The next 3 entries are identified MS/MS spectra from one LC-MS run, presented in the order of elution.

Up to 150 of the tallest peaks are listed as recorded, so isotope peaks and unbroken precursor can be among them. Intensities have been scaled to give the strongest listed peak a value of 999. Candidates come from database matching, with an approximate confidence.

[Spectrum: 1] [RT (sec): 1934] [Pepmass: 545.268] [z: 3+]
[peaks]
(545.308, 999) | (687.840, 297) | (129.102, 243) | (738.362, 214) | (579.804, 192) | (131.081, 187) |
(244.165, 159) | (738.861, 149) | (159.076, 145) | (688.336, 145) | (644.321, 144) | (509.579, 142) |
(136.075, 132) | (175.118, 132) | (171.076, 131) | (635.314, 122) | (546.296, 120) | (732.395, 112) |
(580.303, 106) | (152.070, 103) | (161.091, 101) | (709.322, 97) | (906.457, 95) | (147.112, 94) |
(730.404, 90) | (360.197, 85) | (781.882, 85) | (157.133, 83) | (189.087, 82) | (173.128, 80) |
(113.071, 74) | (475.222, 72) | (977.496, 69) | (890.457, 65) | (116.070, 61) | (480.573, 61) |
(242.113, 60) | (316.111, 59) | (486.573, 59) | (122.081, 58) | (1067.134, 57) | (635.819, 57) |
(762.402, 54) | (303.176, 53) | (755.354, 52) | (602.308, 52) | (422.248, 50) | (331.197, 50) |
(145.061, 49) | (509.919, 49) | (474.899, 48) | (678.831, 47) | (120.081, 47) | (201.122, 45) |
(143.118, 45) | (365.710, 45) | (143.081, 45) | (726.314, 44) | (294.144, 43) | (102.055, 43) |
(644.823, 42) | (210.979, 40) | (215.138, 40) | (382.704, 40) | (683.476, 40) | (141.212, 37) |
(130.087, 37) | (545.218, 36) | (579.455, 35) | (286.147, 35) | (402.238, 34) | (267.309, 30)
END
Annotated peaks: 147.112 [y_1] | 244.165 [y_2] | 331.197 [y_3] | 402.238 [y_4] | 602.308 [y_6] | 730.404 [y_7] | 365.710 [y_7++] | 422.248 [y_8++] | 579.804 [y_11++] | 644.321 [y_12++] | 687.840 [y_13++] | 738.362 [y_14++] | 781.882 [y_15++] | 159.076 [b_2] | 129.102 [y_1-H2O] | 130.087 [y_1-NH3] | 635.314 [y_12-H2O++] | 678.831 [y_13-H2O++] | 242.113 [b_3-H2O] | 131.081 [a_2] | 161.091 [int(ST-CO)] | 171.076 [int(ST-H2O)] | 189.087 [int(ST)] | 316.111 [int(EGE)] | 102.055 [imm. E] | 580.303 [y_11++ isotope] | 635.819 [y_12-H2O++ isotope] | 644.823 [y_12++ isotope] | 688.336 [y_13++ isotope] | 738.861 [y_14++ isotope]
Top hit: ASTSEGEEIKAEASPK (near certain, 99%)
Mods: none
Cleavages seen: 12 of 15
Protein match: Uncharacterized protein (MARPO_0081s0068, A0A2R6WKH0)
Position in protein: 4040-4055

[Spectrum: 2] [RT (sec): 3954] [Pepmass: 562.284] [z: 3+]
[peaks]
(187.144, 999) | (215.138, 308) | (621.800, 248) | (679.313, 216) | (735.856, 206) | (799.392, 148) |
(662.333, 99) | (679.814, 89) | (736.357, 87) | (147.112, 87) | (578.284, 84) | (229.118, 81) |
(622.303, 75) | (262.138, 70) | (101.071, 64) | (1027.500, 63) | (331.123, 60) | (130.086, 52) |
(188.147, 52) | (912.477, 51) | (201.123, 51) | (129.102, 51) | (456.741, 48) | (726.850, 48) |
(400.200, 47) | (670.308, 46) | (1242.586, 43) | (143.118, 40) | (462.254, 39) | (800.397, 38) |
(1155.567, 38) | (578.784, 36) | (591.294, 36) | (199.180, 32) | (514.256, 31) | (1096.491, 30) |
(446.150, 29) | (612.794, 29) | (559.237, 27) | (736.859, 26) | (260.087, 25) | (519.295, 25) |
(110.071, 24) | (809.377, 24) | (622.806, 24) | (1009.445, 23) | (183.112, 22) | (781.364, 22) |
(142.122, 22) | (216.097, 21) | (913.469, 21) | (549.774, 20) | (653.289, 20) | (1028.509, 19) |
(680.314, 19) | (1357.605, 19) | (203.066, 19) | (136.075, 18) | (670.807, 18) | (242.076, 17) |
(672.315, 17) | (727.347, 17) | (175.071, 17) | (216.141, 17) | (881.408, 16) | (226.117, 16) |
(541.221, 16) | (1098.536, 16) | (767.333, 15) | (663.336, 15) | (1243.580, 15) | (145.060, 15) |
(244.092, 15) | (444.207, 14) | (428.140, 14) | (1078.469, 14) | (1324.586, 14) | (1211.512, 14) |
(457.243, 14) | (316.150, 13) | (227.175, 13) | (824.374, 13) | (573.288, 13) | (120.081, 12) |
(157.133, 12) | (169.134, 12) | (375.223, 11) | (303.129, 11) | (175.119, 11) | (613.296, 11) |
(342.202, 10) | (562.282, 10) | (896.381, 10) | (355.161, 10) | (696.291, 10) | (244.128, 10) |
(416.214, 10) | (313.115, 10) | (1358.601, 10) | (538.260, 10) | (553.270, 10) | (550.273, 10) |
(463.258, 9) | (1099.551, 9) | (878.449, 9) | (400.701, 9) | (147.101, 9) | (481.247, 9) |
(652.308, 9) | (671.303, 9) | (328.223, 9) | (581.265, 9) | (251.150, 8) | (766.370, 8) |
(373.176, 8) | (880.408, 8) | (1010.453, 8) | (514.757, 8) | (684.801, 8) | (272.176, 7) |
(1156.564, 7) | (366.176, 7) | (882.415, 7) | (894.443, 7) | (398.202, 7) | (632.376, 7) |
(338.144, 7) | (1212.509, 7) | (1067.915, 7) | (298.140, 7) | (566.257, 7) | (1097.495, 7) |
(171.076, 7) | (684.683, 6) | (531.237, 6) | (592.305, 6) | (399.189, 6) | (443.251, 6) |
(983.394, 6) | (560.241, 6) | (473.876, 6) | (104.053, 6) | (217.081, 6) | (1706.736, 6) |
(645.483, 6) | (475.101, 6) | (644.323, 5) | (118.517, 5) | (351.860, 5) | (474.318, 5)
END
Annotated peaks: 147.112 [y_1] | 262.138 [y_2] | 375.223 [y_3] | 462.254 [y_4] | 591.294 [y_5] | 662.333 [y_6] | 799.392 [y_7] | 400.200 [y_7++] | 912.477 [y_8] | 456.741 [y_8++] | 1027.500 [y_9] | 514.256 [y_9++] | 1098.536 [y_10] | 549.774 [y_10++] | 1155.567 [y_11] | 578.284 [y_11++] | 1242.586 [y_12] | 621.800 [y_12++] | 1357.605 [y_13] | 679.313 [y_13++] | 735.856 [y_14++] | 215.138 [b_2] | 328.223 [b_3] | 443.251 [b_4] | 129.102 [y_1-H2O] | 130.086 [y_1-NH3] | 244.128 [y_2-H2O] | 573.288 [y_5-H2O] | 644.323 [y_6-H2O] | 612.794 [y_12-H2O++] | 670.308 [y_13-H2O++] | 726.850 [y_14-H2O++] | 187.144 [a_2] | 562.282 [prec+++] | 145.060 [int(SG)] | 175.071 [int(DS-CO)] | 183.112 [int(SL-H2O)] | 199.180 [int(LL-CO)] | 201.123 [int(SL)] | 203.066 [int(DS)] | 216.097 [int(SGA)] | 217.081 [int(ES)] | 227.175 [int(LL)] | 229.118 [int(LD)] | 242.076 [int(DSG-H2O)] | 244.092 [int(GAD)] | 251.150 [int(IH)] | 260.087 [int(DSG)] | 298.140 [int(LDS-H2O)] | 316.150 [int(LDS)] | 331.123 [int(DSGA)] | 338.144 [int(HAE)] | 342.202 [int(LLD)] | 366.176 [int(DIH)] | 110.071 [imm. H] | 188.147 [a_2 isotope] | 216.141 [b_2 isotope] | 400.701 [y_7++ isotope] | 457.243 [y_8++ isotope] | 463.258 [y_4 isotope] | 514.757 [y_9++ isotope] | 550.273 [y_10++ isotope] | 578.784 [y_11++ isotope] | 613.296 [y_12-H2O++ isotope] | 622.303 [y_12++ isotope] | 622.806 [y_12++ 2nd isotope] | 663.336 [y_6 isotope] | 670.807 [y_13-H2O++ isotope] | 671.303 [y_13-H2O++ 2nd isotope] | 679.814 [y_13++ isotope] | 680.314 [y_13++ 2nd isotope] | 727.347 [y_14-H2O++ isotope] | 736.357 [y_14++ isotope] | 736.859 [y_14++ 2nd isotope] | 800.397 [y_7 isotope] | 1028.509 [y_9 isotope] | 1156.564 [y_11 isotope] | 1243.580 [y_12 isotope] | 1358.601 [y_13 isotope]
Top hit: TLLDSGADIHAESLDK (near certain, 99%)
Mods: none
Cleavages seen: 14 of 15

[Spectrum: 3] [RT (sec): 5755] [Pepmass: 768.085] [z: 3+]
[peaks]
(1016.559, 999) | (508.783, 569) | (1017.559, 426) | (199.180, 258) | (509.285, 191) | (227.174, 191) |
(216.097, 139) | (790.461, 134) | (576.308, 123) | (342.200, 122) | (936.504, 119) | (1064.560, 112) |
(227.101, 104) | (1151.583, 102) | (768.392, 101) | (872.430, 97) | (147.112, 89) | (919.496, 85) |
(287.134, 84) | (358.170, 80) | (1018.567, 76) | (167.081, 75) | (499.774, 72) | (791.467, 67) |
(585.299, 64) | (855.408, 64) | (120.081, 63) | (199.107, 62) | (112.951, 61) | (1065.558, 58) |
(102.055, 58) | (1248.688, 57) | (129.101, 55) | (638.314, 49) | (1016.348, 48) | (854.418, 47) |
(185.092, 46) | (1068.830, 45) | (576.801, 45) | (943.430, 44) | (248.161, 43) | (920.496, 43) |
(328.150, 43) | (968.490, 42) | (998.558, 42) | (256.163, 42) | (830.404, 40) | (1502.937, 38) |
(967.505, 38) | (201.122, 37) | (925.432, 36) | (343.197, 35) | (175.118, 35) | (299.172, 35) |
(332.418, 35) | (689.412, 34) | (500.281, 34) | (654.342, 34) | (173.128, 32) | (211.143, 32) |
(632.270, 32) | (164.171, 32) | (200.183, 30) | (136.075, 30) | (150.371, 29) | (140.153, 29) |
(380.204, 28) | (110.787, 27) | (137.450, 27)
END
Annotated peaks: 147.112 [y_1] | 248.161 [y_2] | 689.412 [y_6] | 790.461 [y_7] | 919.496 [y_8] | 1016.559 [y_9] | 508.783 [y_9++] | 227.174 [b_2] | 342.200 [b_3] | 872.430 [b_8] | 129.101 [y_1-H2O] | 998.558 [y_9-H2O] | 499.774 [y_9-H2O++] | 854.418 [b_8-H2O] | 855.408 [b_8-NH3] | 967.505 [b_9-H2O] | 968.490 [b_9-NH3] | 199.180 [a_2] | 173.128 [int(LS-CO)] | 199.107 [int(PE-CO)] | 201.122 [int(LS)] | 216.097 [int(SQ)] | 227.101 [int(PE)] | 328.150 [int(PET)] | 343.197 [int(QLT)] | 102.055 [imm. E] | 200.183 [a_2 isotope] | 509.285 [y_9++ isotope] | 791.467 [y_7 isotope] | 920.496 [y_8 isotope] | 1017.559 [y_9 isotope] | 1018.567 [y_9 2nd isotope]
Top hit: ILDLSENSLTTVPETLSQLTK (very likely, 90%)
Mods: none
Cleavages seen: 9 of 20

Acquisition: The sample was obtained from Marchantia polymorpha. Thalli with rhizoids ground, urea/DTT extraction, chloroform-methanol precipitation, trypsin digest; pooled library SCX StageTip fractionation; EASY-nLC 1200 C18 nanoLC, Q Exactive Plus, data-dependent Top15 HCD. Experimental condition: run type: fraction series; material: thallus with rhizoids; pooled conditions: Tak-1, Tak-2, Mpfer-1, Mpmri-1; extract: strong cation exchange fractionation; fraction: SCX fraction 6. For digestion, trypsin was used. The peptide ions were fragmented by HCD; the mass spectrometer was Q Exactive Plus.